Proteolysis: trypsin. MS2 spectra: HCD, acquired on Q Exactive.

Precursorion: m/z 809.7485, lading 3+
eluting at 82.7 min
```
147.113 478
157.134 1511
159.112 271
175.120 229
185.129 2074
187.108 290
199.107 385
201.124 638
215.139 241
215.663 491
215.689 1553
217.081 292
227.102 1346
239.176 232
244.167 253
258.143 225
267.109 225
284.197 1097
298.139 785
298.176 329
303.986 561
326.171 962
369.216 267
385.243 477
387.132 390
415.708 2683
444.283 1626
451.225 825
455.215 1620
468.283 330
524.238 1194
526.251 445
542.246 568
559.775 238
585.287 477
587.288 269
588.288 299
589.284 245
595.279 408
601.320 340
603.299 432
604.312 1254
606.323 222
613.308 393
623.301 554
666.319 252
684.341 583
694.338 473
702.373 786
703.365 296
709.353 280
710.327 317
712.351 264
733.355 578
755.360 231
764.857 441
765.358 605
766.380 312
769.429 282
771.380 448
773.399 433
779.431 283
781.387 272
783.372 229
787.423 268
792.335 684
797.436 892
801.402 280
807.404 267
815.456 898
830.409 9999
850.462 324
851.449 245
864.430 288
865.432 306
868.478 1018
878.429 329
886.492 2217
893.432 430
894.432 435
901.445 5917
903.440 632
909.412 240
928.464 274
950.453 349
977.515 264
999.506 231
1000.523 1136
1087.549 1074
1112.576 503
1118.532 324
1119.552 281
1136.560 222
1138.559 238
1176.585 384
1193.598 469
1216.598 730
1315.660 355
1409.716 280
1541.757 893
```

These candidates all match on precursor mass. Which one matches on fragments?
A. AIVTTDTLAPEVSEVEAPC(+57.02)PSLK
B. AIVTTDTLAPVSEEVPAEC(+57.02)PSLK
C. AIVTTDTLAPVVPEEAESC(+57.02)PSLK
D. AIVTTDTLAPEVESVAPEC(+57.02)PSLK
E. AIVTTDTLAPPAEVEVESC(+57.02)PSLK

D
Compare the matched b and y ions: 18 for A, 16 for B, 12 for C, 22 for D and 12 for E.

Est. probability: 0.99
Assignments: 147.113 -> y(1)+ +K; 444.283 -> y(4)+ +PSL; 604.312 -> y(5)+ +C(+57.02); 733.355 -> y(6)+ +E; 830.409 -> y(7)+ +P; 415.708 -> y(7)++; 901.445 -> y(8)+ +A; 451.225 -> y(8)++; 1000.523 -> y(9)+ +V; 1087.549 -> y(10)+ +S; 1216.598 -> y(11)+ +E; 1315.660 -> y(12)+ +V; 1541.757 -> y(14)+ +PE; 771.380 -> y(14)++; 185.129 -> b(2)+ +AI; 284.197 -> b(3)+ +V; 385.243 -> b(4)+ +T; 601.320 -> b(6)+ +TD; 702.373 -> b(7)+ +T; 815.456 -> b(8)+ +L; 886.492 -> b(9)+ +A; 1112.576 -> b(11)+ +PE; 587.288 -> y(5)-NH3+; 468.283 -> b(5)-H2O+; 797.436 -> b(8)-H2O+; 868.478 -> b(9)-H2O+; 1409.716 -> b(14)-H2O+; 157.134 -> a(2)+; 159.112 -> int(SV-CO); 187.108 -> int(SV); 199.107 -> int(PE-CO); 201.124 -> int(VT); 215.139 -> int(TL); 217.081 -> int(TD); 227.102 -> int(PE); 258.143 -> int(SVA); 298.139 -> int(APE); 298.176 -> int(PSL); 326.171 -> int(PEV); 387.132 -> int(PEC(+57.02)); 455.215 -> int(PEVE); 542.246 -> int(PEVES)